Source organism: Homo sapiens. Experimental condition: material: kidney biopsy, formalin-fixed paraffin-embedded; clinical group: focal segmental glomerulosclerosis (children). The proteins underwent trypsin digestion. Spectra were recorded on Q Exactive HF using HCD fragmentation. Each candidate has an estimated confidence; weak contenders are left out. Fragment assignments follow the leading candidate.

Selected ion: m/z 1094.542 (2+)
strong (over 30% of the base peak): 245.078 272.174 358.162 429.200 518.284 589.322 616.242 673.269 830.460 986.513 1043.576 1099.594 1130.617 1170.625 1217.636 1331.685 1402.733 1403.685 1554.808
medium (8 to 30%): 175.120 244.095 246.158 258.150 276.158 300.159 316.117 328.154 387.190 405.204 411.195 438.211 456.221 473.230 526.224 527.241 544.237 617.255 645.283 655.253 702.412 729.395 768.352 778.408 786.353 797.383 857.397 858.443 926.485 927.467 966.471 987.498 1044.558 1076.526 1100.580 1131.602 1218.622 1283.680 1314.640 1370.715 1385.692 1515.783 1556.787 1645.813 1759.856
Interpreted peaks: 276.16 y2 +EK, 405.20 y3 +E, 518.28 y4 +L, 589.32 y5 +A, 702.41 y6 +L, 830.46 y8 +GA, 1043.58 y10 +GK(fo), 1130.62 y11 +S, 1217.64 y12 +S, 1331.69 y13 +N, 1402.73 y14 +A, 1515.78 y15 +I, 1759.86 y17 +DE, 245.08 b2 +DE, 358.16 b3 +L, 429.20 b4 +A, 673.27 b6 +DE, 786.35 b7 +I, 857.40 b8 +A, 387.19 y3-H2O, 1314.64 y13-NH3, 1385.69 y14-NH3, 411.20 b4-H2O, 526.22 b5-H2O, 655.25 b6-H2O, 768.35 b7-H2O, 300.16 int LAD, 316.12 int ADE
Rank 1: DELADEIANSSGK(fo)GALALEEK
Conf.: 90%
Other candidates: none
PTMs: formylation on K13 | Chemical formula: C91H150N24O38 | Share of listed intensity explained: 51% | Bond coverage: 15 of 20 | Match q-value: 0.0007 | From protein: Myosin-9 (MYH9, P35579) | Location: 1704-1724 | Measured neutral mass: 2187.069 Da | Residues the ladder does not order: D1-E2, D5-E6, G12-K13, G14-A15, E20-K21